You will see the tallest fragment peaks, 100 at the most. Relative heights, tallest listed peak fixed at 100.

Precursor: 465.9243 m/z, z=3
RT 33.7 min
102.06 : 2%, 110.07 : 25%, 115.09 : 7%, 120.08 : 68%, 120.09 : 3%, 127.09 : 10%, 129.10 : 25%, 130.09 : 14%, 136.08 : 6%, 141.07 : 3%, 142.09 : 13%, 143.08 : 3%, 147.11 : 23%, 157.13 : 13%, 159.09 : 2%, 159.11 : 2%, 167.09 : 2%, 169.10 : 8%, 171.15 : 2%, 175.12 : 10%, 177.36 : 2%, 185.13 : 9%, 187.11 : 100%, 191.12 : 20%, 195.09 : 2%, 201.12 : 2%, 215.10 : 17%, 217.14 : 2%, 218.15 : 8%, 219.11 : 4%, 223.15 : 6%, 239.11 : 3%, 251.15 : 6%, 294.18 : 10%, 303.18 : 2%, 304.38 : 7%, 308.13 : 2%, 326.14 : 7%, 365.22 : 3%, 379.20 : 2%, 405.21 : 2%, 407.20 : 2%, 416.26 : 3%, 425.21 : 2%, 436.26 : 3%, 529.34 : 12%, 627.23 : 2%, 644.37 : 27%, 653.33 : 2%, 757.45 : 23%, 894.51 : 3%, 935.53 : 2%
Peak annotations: y(1) +R 175.12, y(2) +Q 303.18, y(3) +L 416.26, y(4) +I 529.34, y(5) +D 644.37, y(6) +I 757.45, y(7) +H 894.51, b(2) +DV 215.10, b(8)-H2O^2+ 425.21, a(2) 187.11, int HI-CO 223.15, int TH 239.11, int HI 251.15, int STH-H2O 308.13, int STH 326.14, immonium H 110.07
Best candidate: DVVSTHIDILQR - 99%
PTMs: none
Share of listed intensity explained: 46%
Protein: Uncharacterized protein (PCOR1329_LOCUS83076, A0ABN9Y757)
Location: 38-49
Order not shown by the fragments: D1-V2, V3-T5

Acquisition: The specimen is from Prorocentrum donghaiense. The proteins were cleaved with trypsin. Note that the data were acquired on Q Exactive HF with HCD fragmentation.